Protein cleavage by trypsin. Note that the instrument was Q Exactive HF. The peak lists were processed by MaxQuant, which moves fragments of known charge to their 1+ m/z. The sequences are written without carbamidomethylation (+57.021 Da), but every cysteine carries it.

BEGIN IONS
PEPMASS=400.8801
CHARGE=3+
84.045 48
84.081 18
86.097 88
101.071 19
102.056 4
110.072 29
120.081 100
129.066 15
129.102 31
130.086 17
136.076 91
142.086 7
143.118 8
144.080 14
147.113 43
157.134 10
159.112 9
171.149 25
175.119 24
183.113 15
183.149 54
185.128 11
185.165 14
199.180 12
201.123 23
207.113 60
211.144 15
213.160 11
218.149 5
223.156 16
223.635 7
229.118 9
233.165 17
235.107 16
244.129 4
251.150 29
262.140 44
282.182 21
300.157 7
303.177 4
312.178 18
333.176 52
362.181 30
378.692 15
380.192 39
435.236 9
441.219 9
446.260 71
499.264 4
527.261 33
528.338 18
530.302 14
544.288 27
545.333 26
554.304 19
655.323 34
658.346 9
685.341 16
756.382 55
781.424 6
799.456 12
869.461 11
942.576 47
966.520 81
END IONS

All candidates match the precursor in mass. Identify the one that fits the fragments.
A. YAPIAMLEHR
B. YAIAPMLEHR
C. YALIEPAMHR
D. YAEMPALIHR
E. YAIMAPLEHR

Selected: A, YAPIAMLEHR. The counts of b and y ions that match are 11 for A, 7 for B, 4 for C, 4 for D and 6 for E.

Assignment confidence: 0.90
Fragment ions:
136.076: imm Y
86.097: imm L/I
966.520: y8
207.113: a2
756.382: y6
84.045: imm E-H2O
380.192: internal-LEH
362.181: internal-LEH-H2O
110.072: imm H
175.119: y1
282.182: internal-API
554.304: y4
312.178: y2
235.107: b2
685.341: y5
378.692: y6++
869.461: y7
441.219: y3
435.236: y7++
102.056: imm E